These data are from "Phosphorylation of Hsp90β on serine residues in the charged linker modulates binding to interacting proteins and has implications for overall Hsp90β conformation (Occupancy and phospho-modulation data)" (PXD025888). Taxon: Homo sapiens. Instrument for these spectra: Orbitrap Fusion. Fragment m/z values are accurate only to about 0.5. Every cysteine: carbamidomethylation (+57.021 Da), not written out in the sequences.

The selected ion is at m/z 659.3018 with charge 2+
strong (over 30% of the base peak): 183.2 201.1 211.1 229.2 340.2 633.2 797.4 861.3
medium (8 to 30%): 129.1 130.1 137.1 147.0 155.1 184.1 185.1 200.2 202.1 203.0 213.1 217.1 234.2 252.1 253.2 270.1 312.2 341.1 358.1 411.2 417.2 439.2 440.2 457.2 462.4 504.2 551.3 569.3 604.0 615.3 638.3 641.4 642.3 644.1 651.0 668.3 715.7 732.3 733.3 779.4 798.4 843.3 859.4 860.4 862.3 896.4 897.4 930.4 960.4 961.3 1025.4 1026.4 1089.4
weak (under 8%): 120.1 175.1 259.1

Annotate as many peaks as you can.
155.1 = y1, 270.1 = y2, 417.2 = y3, 504.2 = y4, 633.2 = y5, 732.3 = y6, 861.3 = y7, 960.4 = y8, 1089.4 = y9, 229.2 = b2, 358.1 = b3, 457.2 = b4, 137.1 = y1-H2O, 252.1 = y2-H2O, 843.3 = y7-H2O, 211.1 = b2-H2O, 340.2 = b3-H2O, 439.2 = b4-H2O, 201.1 = a2, 733.3 = y6 iso1, 862.3 = y7 iso1, 961.3 = y8 iso1

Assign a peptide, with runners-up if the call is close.
EVEVEVESM(+15.99)DK(+8.01)
How sure: near certain, 99%

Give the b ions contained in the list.
b2, b3 and b4.

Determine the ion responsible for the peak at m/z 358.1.
The signal at m/z 358.1 is annotated b3: the first 3 residues (EVE), charge 1+.